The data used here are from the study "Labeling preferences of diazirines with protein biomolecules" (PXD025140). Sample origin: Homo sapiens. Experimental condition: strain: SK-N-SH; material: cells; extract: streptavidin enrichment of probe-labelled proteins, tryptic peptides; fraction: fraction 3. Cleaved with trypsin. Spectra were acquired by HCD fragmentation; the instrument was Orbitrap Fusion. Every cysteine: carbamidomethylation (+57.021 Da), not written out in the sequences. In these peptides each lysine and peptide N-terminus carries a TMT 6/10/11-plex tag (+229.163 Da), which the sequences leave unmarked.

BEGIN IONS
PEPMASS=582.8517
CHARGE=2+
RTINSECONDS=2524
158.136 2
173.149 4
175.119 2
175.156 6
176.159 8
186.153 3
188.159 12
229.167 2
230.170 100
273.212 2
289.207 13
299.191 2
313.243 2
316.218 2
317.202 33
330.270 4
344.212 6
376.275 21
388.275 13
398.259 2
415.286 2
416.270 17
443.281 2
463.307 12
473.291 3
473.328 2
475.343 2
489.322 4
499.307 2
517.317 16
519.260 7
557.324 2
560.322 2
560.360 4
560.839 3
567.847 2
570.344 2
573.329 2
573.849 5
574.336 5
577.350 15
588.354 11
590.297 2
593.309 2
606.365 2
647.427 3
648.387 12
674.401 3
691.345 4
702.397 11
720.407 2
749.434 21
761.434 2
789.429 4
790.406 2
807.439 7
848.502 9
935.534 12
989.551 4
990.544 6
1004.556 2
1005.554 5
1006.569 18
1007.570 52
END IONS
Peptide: SVTANSK
ID confidence: firm
Mods: only the fixed ones; Molecular formula: C44[13C]8H91N11[15N]2O16; Monoisotopic mass: 1163.6916 Da; Intensity explained: 62%; Cleavages seen: 6 of 6; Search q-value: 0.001; Species: Homo sapiens; Measured neutral mass: 1163.689 Da; Termini: one end was not made by the enzyme; Order not shown by the fragments: none
Fragment assignments: 230.170: cleaved tag; 289.207: a(1)+; 317.202: b(1)+; 376.275: y(1)+; 388.275: a(2)+; 398.259: b(2)-H2O+; 416.270: b(2)+; 463.307: y(2)+; 489.322: a(3)+; 499.307: b(3)-H2O+; 517.317: b(3)+; 560.322: y(3)-NH3+; 560.360: a(4)+; 570.344: b(4)-H2O+; 573.849: parent-H2O++; 574.336: parent-NH3++; 577.350: y(3)+; 588.354: b(4)+; 648.387: y(4)+; 674.401: a(5)+; 702.397: b(5)+; 749.434: y(5)+; 761.434: a(6)+; 789.429: b(6)+; 848.502: y(6)+